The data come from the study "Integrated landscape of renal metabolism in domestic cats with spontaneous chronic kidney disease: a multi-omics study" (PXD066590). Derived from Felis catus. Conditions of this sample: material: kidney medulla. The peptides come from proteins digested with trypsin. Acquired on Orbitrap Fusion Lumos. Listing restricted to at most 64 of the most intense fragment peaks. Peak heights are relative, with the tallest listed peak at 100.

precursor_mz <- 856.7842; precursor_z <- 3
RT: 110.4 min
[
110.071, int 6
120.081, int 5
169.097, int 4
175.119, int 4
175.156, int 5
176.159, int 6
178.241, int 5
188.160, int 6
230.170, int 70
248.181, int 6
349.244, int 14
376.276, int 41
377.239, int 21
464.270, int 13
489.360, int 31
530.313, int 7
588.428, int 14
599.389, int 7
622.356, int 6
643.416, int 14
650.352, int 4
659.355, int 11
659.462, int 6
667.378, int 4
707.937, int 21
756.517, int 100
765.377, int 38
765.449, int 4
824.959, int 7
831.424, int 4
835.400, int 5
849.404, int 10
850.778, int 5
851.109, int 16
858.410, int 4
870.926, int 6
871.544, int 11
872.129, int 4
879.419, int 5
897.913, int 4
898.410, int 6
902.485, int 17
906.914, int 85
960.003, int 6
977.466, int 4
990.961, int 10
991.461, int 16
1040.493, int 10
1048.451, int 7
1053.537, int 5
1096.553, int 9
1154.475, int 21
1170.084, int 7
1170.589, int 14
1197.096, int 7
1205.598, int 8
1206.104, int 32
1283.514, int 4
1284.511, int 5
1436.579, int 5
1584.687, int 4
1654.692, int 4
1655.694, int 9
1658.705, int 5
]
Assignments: 120.081 Imm-F; 169.097 internal PA; 230.170 tag ion; 349.244 a1; 376.276 y1; 377.239 b1; 464.270 b2; 489.360 y2; 530.313 internal GK(tmt)D; 588.428 y3; 622.356 a3; 643.416 y8(2+); 650.352 b3; 659.355 internal DEGK(tmt); 659.462 y4; 707.937 y9(2+); 756.517 y5; 765.377 b4; 765.449 y10(2+); 849.404 b10(2+); 850.778 prec-18(3+); 851.109 prec-17(3+); 871.544 y6; 879.419 b5; 897.913 b11-18(2+); 898.410 b11-17(2+); 902.485 y12(2+); 906.914 b11(2+); 960.003 y13(2+); 990.961 b13(2+); 991.461 b13(2+) iso1; 1040.493 b14(2+); 1096.553 y15(2+); 1154.475 b7; 1283.514 b8; 1284.511 b8 iso1
Proposed sequence: (tmt)-FSWDNC(cam)DEGK(tmt)DPAVIK(tmt)
Probability correct: 0.99
Modifications: a TMT 6/10/11-plex tag on the N-terminus, carbamidomethylation on C6, a TMT 6/10/11-plex tag on K10 and a TMT 6/10/11-plex tag on K16
Chemical formula: C106[13C]12H181N24[15N]3O34S
Calculated mass: 2567.3299 Da
Precursor mass error: +0.4 ppm
Backbone bonds with an ion: 14 of 15
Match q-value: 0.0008
Source protein: MD-2-related lipid-recognition domain-containing protein (GM2A, A0ABI7ZVF6)
Location: 34-49
Protein's organism: Felis catus
Neutral mass: 2567.331 Da
Order taken from the database: G9-K10